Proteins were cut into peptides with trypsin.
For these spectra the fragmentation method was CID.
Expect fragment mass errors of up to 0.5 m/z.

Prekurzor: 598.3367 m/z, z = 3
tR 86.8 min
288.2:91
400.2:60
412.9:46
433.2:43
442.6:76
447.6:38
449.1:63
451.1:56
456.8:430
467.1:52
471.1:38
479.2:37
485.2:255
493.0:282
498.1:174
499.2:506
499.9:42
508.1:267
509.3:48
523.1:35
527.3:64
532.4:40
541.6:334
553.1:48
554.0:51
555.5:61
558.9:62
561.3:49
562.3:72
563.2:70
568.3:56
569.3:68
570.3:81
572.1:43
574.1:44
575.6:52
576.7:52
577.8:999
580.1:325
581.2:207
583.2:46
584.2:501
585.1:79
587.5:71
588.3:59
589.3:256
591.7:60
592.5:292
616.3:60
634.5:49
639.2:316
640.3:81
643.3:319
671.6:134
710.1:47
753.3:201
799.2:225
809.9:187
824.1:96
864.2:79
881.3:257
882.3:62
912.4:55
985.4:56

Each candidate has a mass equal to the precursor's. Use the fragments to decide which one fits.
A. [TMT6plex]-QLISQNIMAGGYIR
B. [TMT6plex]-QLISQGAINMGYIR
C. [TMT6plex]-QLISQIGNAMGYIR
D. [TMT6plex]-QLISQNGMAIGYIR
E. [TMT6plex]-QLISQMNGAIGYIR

C = [TMT6plex]-QLISQIGNAMGYIR. Matches among the b and y ions: 9 for A, 11 for B, 15 for C, 9 for D and 9 for E.

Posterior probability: 99%
Fragment assignments:
mz,ion
288.2,y2
451.1,y3
456.8,b6++
471.1,b2
485.2,b7++
498.1,y9++
508.1,y4
509.3,y4 isotope
577.8,b9++
584.2,b3
585.1,b3 isotope
592.5,prec-H2O+++
639.2,y5
640.3,y5 isotope
643.3,b10++
671.6,b11++
753.3,b12++
799.2,b5
809.9,b13++
824.1,y7
881.3,y8
882.3,y8 isotope
912.4,b6